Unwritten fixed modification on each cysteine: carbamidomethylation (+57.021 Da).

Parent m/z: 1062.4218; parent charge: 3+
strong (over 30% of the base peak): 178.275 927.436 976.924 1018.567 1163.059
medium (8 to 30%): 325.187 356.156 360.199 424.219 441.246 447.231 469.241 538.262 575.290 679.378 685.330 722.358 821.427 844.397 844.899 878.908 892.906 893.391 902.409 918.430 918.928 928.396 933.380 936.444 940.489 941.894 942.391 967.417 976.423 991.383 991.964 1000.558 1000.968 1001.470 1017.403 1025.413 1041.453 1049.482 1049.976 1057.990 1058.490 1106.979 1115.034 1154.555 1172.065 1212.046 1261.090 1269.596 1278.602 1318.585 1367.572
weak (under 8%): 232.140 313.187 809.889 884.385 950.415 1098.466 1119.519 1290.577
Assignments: y2 +GR (232.140); y3 +Q (360.199); y4 +S (447.231); y5 +Q (575.290); y6 +F (722.358); y7 +V (821.427); b4 (313.187); y10-H3PO4 (1119.519); y14-H3PO4++ (809.889); y15-H3PO4++ (893.391); y17-H3PO4++ (1025.413); b6-H3PO4 (469.241); b8-H3PO4 (679.378); b10-H3PO4 (940.489); internal PLN (325.187)
Rank 1: AAIGSS[Phospho]PLNFPS[Phospho]S[Phospho]SQRQNS[Phospho]DVFQSQGR
Confidence: tentative, 60%
Other candidates: AAIGS[Phospho]SPLNFPS[Phospho]S[Phospho]SQRQNS[Phospho]DVFQSQGR (speculative, 20%); AAIGSS[Phospho]PLNFPS[Phospho]S[Phospho]S[Phospho]QRQNSDVFQSQGR (speculative, 5%)
Neutral mass: 3184.244 Da

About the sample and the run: The sample under study is from Saccharomyces cerevisiae. Recorded for this sample: run type: fraction series; material: purified MCM2-7 double hexamer-Sld3/Sld7 protein complex; treatment: BS3 crosslinking; dose: 5 mM BS3; extract: tryptic peptides, size exclusion enriched crosslinked peptides; fraction: SEC fraction 10. Protease: trypsin. Data acquired on Orbitrap Fusion Lumos.